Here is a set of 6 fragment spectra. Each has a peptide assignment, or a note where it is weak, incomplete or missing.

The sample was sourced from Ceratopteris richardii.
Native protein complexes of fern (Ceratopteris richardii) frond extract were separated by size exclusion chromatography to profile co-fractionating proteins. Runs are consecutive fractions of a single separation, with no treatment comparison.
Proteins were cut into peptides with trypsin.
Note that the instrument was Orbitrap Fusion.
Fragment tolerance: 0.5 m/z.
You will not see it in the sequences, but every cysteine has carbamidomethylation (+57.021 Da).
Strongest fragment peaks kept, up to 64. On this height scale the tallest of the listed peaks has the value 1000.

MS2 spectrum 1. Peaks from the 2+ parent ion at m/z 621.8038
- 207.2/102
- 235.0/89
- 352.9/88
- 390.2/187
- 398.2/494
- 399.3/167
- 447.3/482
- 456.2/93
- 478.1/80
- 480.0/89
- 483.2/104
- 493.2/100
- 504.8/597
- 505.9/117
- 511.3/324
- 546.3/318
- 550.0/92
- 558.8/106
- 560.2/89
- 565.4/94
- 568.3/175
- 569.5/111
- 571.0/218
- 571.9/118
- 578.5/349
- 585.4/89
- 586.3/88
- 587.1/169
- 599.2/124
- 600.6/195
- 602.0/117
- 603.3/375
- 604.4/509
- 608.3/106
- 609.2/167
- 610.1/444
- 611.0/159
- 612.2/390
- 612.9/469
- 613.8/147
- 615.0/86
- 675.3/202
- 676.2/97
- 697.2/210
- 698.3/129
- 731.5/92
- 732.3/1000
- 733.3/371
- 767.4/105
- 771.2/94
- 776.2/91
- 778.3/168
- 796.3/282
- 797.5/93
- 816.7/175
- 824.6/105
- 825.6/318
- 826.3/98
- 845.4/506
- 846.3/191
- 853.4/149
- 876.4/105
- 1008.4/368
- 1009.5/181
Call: SFYLGEVGN(deam)GAK - fairly high
Intensity explained: 57% | Cleavages seen: 8 of 11 | Source protein: Uncharacterized protein (KP509_38G018500, A0A8T2Q2X5)
Explained peaks:
- 207.2/102 <a2>
- 235.0/89 <b2>
- 352.9/88 <?>
- 390.2/187 <y4>
- 398.2/494 <b3>
- 399.3/167 <b3 13C>
- 447.3/482 <y5>
- 456.2/93 <?>
- 478.1/80 <?>
- 480.0/89 <?>
- 483.2/104 <a4>
- 493.2/100 <b4-H2O>
- 504.8/597 <y10++>
- 505.9/117 <?>
- 511.3/324 <b4>
- 546.3/318 <y6>
- 550.0/92 <?>
- 558.8/106 <?>
- 560.2/89 <?>
- 565.4/94 <?>
- 568.3/175 <b5>
- 569.5/111 <?>
- 571.0/218 <?>
- 571.9/118 <?>
- 578.5/349 <y11++>
- 585.4/89 <?>
- 586.3/88 <?>
- 587.1/169 <?>
- 599.2/124 <?>
- 600.6/195 <?>
- 602.0/117 <?>
- 603.3/375 <?>
- 604.4/509 <?>
- 608.3/106 <?>
- 609.2/167 <?>
- 610.1/444 <?>
- 611.0/159 <?>
- 612.2/390 <?>
- 612.9/469 <precursor-H2O++>
- 613.8/147 <?>
- 615.0/86 <?>
- 675.3/202 <y7>
- 676.2/97 <y7 13C>
- 697.2/210 <b6>
- 698.3/129 <?>
- 731.5/92 <?>
- 732.3/1000 <y8>
- 733.3/371 <y8 13C>
- 767.4/105 <?>
- 771.2/94 <?>
- 776.2/91 <?>
- 778.3/168 <b7-H2O>
- 796.3/282 <b7>
- 797.5/93 <b7 13C>
- 816.7/175 <?>
- 824.6/105 <?>
- 825.6/318 <?>
- 826.3/98 <?>
- 845.4/506 <y9>
- 846.3/191 <y9 13C>
- 853.4/149 <b8>
- 876.4/105 <?>
- 1008.4/368 <y10>
- 1009.5/181 <y10 13C>

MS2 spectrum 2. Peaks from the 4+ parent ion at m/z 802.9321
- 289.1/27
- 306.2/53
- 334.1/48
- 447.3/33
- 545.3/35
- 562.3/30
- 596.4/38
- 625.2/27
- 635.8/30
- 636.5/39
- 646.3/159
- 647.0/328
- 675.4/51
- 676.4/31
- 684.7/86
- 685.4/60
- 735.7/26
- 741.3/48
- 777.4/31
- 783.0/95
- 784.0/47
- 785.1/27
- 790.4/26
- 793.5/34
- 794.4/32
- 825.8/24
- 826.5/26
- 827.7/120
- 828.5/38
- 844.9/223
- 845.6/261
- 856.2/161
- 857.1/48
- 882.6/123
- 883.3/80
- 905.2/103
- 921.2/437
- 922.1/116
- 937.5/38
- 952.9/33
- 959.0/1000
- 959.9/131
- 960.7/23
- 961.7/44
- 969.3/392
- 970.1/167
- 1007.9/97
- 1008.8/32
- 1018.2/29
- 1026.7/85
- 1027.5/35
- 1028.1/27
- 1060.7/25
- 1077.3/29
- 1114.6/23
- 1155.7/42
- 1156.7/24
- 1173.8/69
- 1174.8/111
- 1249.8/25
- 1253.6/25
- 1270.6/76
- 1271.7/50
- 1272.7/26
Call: WFLDIGKPVVDPEGPSPELTKEDLVQAVK as its M+2 isotope - high
Intensity explained: 33% | Cleavages seen: 10 of 28 | Source protein: Cupin type-2 domain-containing protein (KP509_07G073300, A0A8T2UB66)
Explained peaks:
- 289.1/27 <?>
- 306.2/53 <a2>
- 334.1/48 <b2>
- 447.3/33 <b3>
- 545.3/35 <?>
- 562.3/30 <b4>
- 596.4/38 <?>
- 625.2/27 <?>
- 635.8/30 <?>
- 636.5/39 <?>
- 646.3/159 <y18+++>
- 647.0/328 <?>
- 675.4/51 <b5>
- 676.4/31 <?>
- 684.7/86 <b12++ or y19+++>
- 685.4/60 <?>
- 735.7/26 <?>
- 741.3/48 <?>
- 777.4/31 <?>
- 783.0/95 <y22+++>
- 784.0/47 <?>
- 785.1/27 <?>
- 790.4/26 <?>
- 793.5/34 <?>
- 794.4/32 <?>
- 825.8/24 <?>
- 826.5/26 <?>
- 827.7/120 <y15++>
- 828.5/38 <?>
- 844.9/223 <y24+++ or b23-H2O+++>
- 845.6/261 <?>
- 856.2/161 <y16++>
- 857.1/48 <?>
- 882.6/123 <y25+++ or b24-H2O+++>
- 883.3/80 <?>
- 905.2/103 <?>
- 921.2/437 <?>
- 922.1/116 <?>
- 937.5/38 <?>
- 952.9/33 <?>
- 959.0/1000 <?>
- 959.9/131 <?>
- 960.7/23 <?>
- 961.7/44 <?>
- 969.3/392 <y18++>
- 970.1/167 <?>
- 1007.9/97 <y28+++>
- 1008.8/32 <?>
- 1018.2/29 <?>
- 1026.7/85 <y19++>
- 1027.5/35 <?>
- 1028.1/27 <?>
- 1060.7/25 <?>
- 1077.3/29 <?>
- 1114.6/23 <?>
- 1155.7/42 <b10>
- 1156.7/24 <b10 13C>
- 1173.8/69 <?>
- 1174.8/111 <?>
- 1249.8/25 <?>
- 1253.6/25 <?>
- 1270.6/76 <b11>
- 1271.7/50 <b11 13C>
- 1272.7/26 <?>

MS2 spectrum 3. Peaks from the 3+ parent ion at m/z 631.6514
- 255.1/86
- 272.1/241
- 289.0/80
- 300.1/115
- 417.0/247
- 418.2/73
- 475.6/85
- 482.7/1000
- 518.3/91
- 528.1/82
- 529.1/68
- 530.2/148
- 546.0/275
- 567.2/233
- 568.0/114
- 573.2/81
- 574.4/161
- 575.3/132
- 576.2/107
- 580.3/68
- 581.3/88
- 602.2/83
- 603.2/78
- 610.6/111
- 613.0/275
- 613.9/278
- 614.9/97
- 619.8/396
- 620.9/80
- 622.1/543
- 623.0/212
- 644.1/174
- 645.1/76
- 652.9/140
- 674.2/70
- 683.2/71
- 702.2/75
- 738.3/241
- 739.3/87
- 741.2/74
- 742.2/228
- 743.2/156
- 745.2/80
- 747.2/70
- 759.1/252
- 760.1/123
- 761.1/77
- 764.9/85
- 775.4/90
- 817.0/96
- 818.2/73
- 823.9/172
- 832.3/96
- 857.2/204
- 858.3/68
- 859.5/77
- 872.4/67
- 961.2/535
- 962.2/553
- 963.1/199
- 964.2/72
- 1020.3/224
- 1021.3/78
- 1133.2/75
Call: VEGLETLDYLDNLQNR as its M+1 isotope - high
Intensity explained: 27% | Cleavages seen: 12 of 15 | Source protein: glucose-6-phosphate 1-epimerase (KP509_29G016800, A0A8T2R6N2)
Explained peaks:
- 255.1/86 <?>
- 272.1/241 <?>
- 289.0/80 <y2>
- 300.1/115 <?>
- 417.0/247 <y3>
- 418.2/73 <y3 13C>
- 475.6/85 <?>
- 482.7/1000 <?>
- 518.3/91 <y8++>
- 528.1/82 <b5>
- 529.1/68 <?>
- 530.2/148 <y4>
- 546.0/275 <?>
- 567.2/233 <?>
- 568.0/114 <?>
- 573.2/81 <?>
- 574.4/161 <?>
- 575.3/132 <?>
- 576.2/107 <?>
- 580.3/68 <?>
- 581.3/88 <?>
- 602.2/83 <?>
- 603.2/78 <?>
- 610.6/111 <?>
- 613.0/275 <?>
- 613.9/278 <?>
- 614.9/97 <?>
- 619.8/396 <?>
- 620.9/80 <?>
- 622.1/543 <?>
- 623.0/212 <?>
- 644.1/174 <y5>
- 645.1/76 <y5 13C>
- 652.9/140 <?>
- 674.2/70 <?>
- 683.2/71 <y11++>
- 702.2/75 <?>
- 738.3/241 <b13++ or y12-H2O++>
- 739.3/87 <?>
- 741.2/74 <y6-H2O>
- 742.2/228 <b7>
- 743.2/156 <?>
- 745.2/80 <?>
- 747.2/70 <y12++>
- 759.1/252 <y6>
- 760.1/123 <y6 13C>
- 761.1/77 <?>
- 764.9/85 <?>
- 775.4/90 <?>
- 817.0/96 <?>
- 818.2/73 <?>
- 823.9/172 <?>
- 832.3/96 <y14++>
- 857.2/204 <b8>
- 858.3/68 <b8 13C>
- 859.5/77 <b15++>
- 872.4/67 <y7>
- 961.2/535 <?>
- 962.2/553 <?>
- 963.1/199 <?>
- 964.2/72 <?>
- 1020.3/224 <b9>
- 1021.3/78 <b9 13C>
- 1133.2/75 <?>

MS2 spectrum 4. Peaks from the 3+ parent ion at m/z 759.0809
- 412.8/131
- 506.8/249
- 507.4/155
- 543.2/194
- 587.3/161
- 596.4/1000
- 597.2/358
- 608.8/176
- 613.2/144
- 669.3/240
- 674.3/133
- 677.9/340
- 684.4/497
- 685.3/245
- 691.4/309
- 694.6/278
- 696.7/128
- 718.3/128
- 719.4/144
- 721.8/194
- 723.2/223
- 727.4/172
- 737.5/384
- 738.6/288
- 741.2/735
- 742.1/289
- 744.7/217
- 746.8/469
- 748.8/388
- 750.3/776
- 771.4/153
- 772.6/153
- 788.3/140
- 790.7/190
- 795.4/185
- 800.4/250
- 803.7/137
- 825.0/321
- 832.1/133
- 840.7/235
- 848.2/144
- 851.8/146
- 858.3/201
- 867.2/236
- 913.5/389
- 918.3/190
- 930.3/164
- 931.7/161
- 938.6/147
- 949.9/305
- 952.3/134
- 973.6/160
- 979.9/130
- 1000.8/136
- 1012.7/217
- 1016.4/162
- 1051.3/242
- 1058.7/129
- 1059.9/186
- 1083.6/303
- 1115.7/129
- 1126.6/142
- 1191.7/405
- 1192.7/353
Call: LEDDVEVIVAPPFIYISQVK as its M+1 isotope - low
Explained peaks:
- 412.8/131 <?>
- 506.8/249 <?>
- 507.4/155 <?>
- 543.2/194 <?>
- 587.3/161 <?>
- 596.4/1000 <y10++>
- 597.2/358 <?>
- 608.8/176 <?>
- 613.2/144 <?>
- 669.3/240 <?>
- 674.3/133 <?>
- 677.9/340 <?>
- 684.4/497 <?>
- 685.3/245 <?>
- 691.4/309 <?>
- 694.6/278 <?>
- 696.7/128 <?>
- 718.3/128 <?>
- 719.4/144 <?>
- 721.8/194 <?>
- 723.2/223 <?>
- 727.4/172 <?>
- 737.5/384 <y6>
- 738.6/288 <?>
- 741.2/735 <?>
- 742.1/289 <?>
- 744.7/217 <?>
- 746.8/469 <?>
- 748.8/388 <?>
- 750.3/776 <?>
- 771.4/153 <?>
- 772.6/153 <?>
- 788.3/140 <?>
- 790.7/190 <?>
- 795.4/185 <?>
- 800.4/250 <b7>
- 803.7/137 <?>
- 825.0/321 <?>
- 832.1/133 <?>
- 840.7/235 <?>
- 848.2/144 <?>
- 851.8/146 <?>
- 858.3/201 <?>
- 867.2/236 <?>
- 913.5/389 <b8>
- 918.3/190 <?>
- 930.3/164 <?>
- 931.7/161 <?>
- 938.6/147 <?>
- 949.9/305 <?>
- 952.3/134 <?>
- 973.6/160 <?>
- 979.9/130 <?>
- 1000.8/136 <?>
- 1012.7/217 <?>
- 1016.4/162 <?>
- 1051.3/242 <?>
- 1058.7/129 <?>
- 1059.9/186 <?>
- 1083.6/303 <b10>
- 1115.7/129 <?>
- 1126.6/142 <?>
- 1191.7/405 <y10>
- 1192.7/353 <y10 13C>

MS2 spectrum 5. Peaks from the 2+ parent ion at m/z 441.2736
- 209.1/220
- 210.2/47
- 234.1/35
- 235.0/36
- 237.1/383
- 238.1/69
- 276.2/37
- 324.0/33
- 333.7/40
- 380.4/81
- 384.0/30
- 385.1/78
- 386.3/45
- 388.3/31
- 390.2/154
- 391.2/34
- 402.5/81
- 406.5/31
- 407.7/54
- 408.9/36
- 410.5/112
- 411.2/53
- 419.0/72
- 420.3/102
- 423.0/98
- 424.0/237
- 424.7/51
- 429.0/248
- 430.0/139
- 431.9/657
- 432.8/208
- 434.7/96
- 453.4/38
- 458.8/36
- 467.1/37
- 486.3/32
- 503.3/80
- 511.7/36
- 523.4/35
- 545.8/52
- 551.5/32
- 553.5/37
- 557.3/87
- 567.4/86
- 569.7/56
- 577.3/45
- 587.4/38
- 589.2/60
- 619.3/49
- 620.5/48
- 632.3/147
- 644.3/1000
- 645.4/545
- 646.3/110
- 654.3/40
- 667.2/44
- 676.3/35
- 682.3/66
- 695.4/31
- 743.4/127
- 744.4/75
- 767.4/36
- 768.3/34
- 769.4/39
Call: unknown

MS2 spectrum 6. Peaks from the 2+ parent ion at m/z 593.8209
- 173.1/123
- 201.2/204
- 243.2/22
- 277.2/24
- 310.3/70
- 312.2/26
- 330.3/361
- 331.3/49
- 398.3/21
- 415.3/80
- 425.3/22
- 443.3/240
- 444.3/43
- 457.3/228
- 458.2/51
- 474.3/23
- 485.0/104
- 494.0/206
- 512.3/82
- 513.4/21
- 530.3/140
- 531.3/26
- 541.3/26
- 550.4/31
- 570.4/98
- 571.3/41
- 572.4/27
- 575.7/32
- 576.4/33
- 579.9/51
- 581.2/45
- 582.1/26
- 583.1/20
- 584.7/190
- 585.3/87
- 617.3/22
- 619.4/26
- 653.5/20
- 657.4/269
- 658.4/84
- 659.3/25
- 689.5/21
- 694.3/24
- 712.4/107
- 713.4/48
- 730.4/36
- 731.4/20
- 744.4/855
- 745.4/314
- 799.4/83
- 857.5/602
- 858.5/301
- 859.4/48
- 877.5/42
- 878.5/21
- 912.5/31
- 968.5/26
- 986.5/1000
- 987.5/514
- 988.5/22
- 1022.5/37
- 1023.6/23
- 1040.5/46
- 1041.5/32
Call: SLEISSIFYK - high
Intensity explained: 90% | Cleavages seen: 9 of 9 | Source protein: Lipoxygenase (KP509_38G012900, A0A8T2Q1X5)
Explained peaks:
- 173.1/123 <a2>
- 201.2/204 <b2>
- 243.2/22 <?>
- 277.2/24 <?>
- 310.3/70 <y2>
- 312.2/26 <b3-H2O>
- 330.3/361 <b3>
- 331.3/49 <?>
- 398.3/21 <?>
- 415.3/80 <a4>
- 425.3/22 <b4-H2O>
- 443.3/240 <b4>
- 444.3/43 <b4 13C>
- 457.3/228 <y3>
- 458.2/51 <y3 13C>
- 474.3/23 <?>
- 485.0/104 <y8-H2O++>
- 494.0/206 <y8++>
- 512.3/82 <b5-H2O>
- 513.4/21 <b5-H2O 13C>
- 530.3/140 <b5>
- 531.3/26 <b5 13C>
- 541.3/26 <?>
- 550.4/31 <y9++>
- 570.4/98 <y4>
- 571.3/41 <y4 13C>
- 572.4/27 <?>
- 575.7/32 <?>
- 576.4/33 <?>
- 579.9/51 <?>
- 581.2/45 <?>
- 582.1/26 <?>
- 583.1/20 <?>
- 584.7/190 <precursor-H2O++>
- 585.3/87 <?>
- 617.3/22 <b6>
- 619.4/26 <?>
- 653.5/20 <?>
- 657.4/269 <y5>
- 658.4/84 <y5 13C>
- 659.3/25 <?>
- 689.5/21 <?>
- 694.3/24 <?>
- 712.4/107 <b7-H2O>
- 713.4/48 <b7-H2O 13C>
- 730.4/36 <b7>
- 731.4/20 <b7 13C>
- 744.4/855 <y6>
- 745.4/314 <y6 13C>
- 799.4/83 <?>
- 857.5/602 <y7>
- 858.5/301 <y7 13C>
- 859.4/48 <?>
- 877.5/42 <b8>
- 878.5/21 <b8 13C>
- 912.5/31 <?>
- 968.5/26 <y8-H2O>
- 986.5/1000 <y8>
- 987.5/514 <y8 13C>
- 988.5/22 <?>
- 1022.5/37 <b9-H2O>
- 1023.6/23 <b9-H2O 13C>
- 1040.5/46 <b9>
- 1041.5/32 <b9 13C>